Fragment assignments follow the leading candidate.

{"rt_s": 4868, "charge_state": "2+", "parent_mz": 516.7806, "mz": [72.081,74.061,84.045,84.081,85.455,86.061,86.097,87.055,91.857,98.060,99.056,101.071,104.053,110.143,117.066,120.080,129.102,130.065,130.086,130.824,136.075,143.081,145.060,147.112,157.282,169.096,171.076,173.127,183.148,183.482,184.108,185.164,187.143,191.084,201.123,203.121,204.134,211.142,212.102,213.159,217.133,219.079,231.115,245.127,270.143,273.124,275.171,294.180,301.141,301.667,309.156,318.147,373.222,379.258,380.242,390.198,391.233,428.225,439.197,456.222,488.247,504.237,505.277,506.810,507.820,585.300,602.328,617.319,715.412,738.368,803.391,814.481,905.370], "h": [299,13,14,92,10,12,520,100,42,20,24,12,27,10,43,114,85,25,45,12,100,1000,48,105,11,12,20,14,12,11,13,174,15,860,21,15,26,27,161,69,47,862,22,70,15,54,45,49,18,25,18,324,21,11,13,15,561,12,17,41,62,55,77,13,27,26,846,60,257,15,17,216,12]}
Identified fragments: imm(V) = 72.081, imm(K-NH3) = 84.081, imm(L/I) = 86.097, imm(N) = 87.055, imm(M) = 104.053, imm(F) = 120.080, y1-H2O = 129.102, y1-NH3 = 130.086, y1 = 147.112, internal-IP-CO = 183.148, internal-PN-CO = 184.108, internal-VI-CO = 185.164, a2 = 191.084, internal-MV-CO = 203.121, internal-IP = 211.142, internal-PN = 212.102, internal-VI = 213.159, internal-PF-CO = 217.133, b2 = 219.079, internal-MV = 231.115, internal-PF = 245.127, y2 = 294.180, y5++ = 301.667, internal-PNP = 309.156, b3 = 318.147, y3-H2O = 373.222, y3 = 391.233, internal-PNPF = 456.222, y4-NH3 = 488.247, y4 = 505.277, y5-NH3 = 585.300, y5 = 602.328, y6 = 715.412, y7 = 814.481
Peptide: SMVIPNPFK
P(correct): 0.99
Modifications: none; Calculated monoisotopic mass: 1031.5474 Da; Error: -0.7 ppm; Share of listed intensity explained: 77%; Species: Saccharomyces cerevisiae; Measured neutral mass: 1031.547 Da; Order taken from the database: S1-M2

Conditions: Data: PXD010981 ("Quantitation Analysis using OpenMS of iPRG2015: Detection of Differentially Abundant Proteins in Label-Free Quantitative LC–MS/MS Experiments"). This one is from Saccharomyces cerevisiae. Recorded for this sample: strain: S288c (ATCC 204508); material: tryptic digest of whole cells with spiked-in protein digests; spike-in mixture: sample 1. Proteins were proteolysed with trypsin. MS2 spectra: HCD, acquired on Q Exactive.